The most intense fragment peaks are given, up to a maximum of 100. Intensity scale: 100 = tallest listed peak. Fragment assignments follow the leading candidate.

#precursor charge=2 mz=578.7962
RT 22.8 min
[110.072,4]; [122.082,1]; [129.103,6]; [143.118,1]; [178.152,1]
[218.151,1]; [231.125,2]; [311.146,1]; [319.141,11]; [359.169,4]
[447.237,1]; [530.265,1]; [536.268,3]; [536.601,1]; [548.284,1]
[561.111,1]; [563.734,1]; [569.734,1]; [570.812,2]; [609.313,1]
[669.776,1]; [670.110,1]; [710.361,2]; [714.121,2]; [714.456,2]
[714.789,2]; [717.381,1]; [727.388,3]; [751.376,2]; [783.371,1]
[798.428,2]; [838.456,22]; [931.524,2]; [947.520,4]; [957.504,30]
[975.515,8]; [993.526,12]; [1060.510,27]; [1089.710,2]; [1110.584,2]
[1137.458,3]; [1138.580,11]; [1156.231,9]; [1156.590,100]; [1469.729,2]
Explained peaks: 110.072 imm H | 319.141 y2 | 359.169 b3 | 447.237 y3 | 548.284 y4 | 609.313 b5 | 710.361 b6 | 798.428 y6 | 838.456 b7 | 947.520 a8 | 957.504 b8-H2O | 975.515 b8 | 1156.590 p
Call: RSDHLTKHY 0.99
PTMs: none; Formula: C50H77N17O15; Mass error: -0.6 ppm; Intensity explained: 63%; Backbone bonds with an ion: 5 of 8; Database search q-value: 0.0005; Source protein: Transcription factor Sp2 (SP2, Q02086); Position in protein: 596-604; Species: Homo sapiens; Stretches of unproven order: R1-D3, H4-L5

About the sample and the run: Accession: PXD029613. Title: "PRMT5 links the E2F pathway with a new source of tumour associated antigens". The sample analysed here came from Homo sapiens. Sample details: strain: HCT116; material: colon cancer cells. The experiment did not involve protease digestion of the sample. The experiment used Orbitrap Fusion Lumos as its mass spectrometer.